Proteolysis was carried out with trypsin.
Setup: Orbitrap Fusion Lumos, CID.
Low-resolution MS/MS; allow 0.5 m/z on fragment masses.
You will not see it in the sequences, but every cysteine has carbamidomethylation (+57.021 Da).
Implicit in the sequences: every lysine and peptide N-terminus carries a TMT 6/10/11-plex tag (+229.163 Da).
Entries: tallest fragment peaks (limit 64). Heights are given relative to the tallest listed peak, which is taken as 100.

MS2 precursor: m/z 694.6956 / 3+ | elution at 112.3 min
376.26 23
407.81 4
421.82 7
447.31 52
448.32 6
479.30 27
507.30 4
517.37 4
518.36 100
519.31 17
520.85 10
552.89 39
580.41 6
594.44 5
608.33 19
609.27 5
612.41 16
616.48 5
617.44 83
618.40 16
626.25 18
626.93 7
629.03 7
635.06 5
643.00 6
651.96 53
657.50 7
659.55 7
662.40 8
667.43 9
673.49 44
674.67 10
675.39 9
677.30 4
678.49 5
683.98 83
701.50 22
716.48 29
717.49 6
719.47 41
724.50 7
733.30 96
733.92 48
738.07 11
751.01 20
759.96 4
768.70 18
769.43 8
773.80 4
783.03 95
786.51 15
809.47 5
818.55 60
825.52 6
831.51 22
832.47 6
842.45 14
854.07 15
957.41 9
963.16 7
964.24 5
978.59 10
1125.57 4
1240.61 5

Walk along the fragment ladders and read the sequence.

The 3+ precursor at m/z 694.6956 corresponds to a neutral mass of 2081.065 Da.

Here is the y series, read from the C-terminus and starting from water plus a proton (19.018):
y1 376.26: +357.24 = K(+229.16)
y2 447.31: +71.05 = A
y3 518.36: +71.05 = A
y4 617.44: +99.08 = V
y5 716.48: +99.04 = V
y6 831.51: +115.03 = D
y7 978.59: +147.08 = F
y8 1125.57: +146.98 = maybe F, or M(+15.99)
y9 1240.61: +115.04 = D
Step from the last y ion to MH+: 841.46 = a gap, not read here

b-ion series, N-terminus onward, starting at 1.007 (a proton):
b2 507.30: +506.29 = a gap that may be N + Y, after taking off the terminal +229.16 (this step gives no order)
b3 608.33: +101.03 = T
b5 842.45: +234.12 = a gap that may be A + Y, or F + S, or H + P, or M(+15.99) + S (this step gives no order)
b6 957.41: +114.96 = D

From these steps alone: <gap 506.29>T<gap 234.12>D<gap 146.98>FDVVAAK.

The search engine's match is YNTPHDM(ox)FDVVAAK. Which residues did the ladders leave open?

The gap of 506.29 is (tmt)-YN, calculated 506.269.
The gap of 234.12 is PH, calculated 234.112.
The gap of 146.98 is M(ox), calculated 147.035.
The peptide's calculated mass is 2081.066 Da.

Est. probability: 99%
Fragment annotation: y1 (376.26), b5++ (421.82), y2 (447.31), y2 M+1 (448.32), a2 or b6++ (479.30), b2 (507.30), y3 (518.36), y3 M+1 (519.31), b7++ (552.89), a3 (580.41), b3 (608.33), b3 M+1 (609.27), y4 (617.44), y4 M+1 (618.40), b8++ (626.25), b9++ (683.98), y5 (716.48), y5 M+1 (717.49), b10++ (733.30), y11++ (738.07), b11++ (783.03), b12-H2O++ (809.47), b12++ (818.55), y6 (831.51), y6 M+1 (832.47), b5 (842.45), b13++ (854.07), b6 (957.41), y7 (978.59), y8 (1125.57), y9 (1240.61)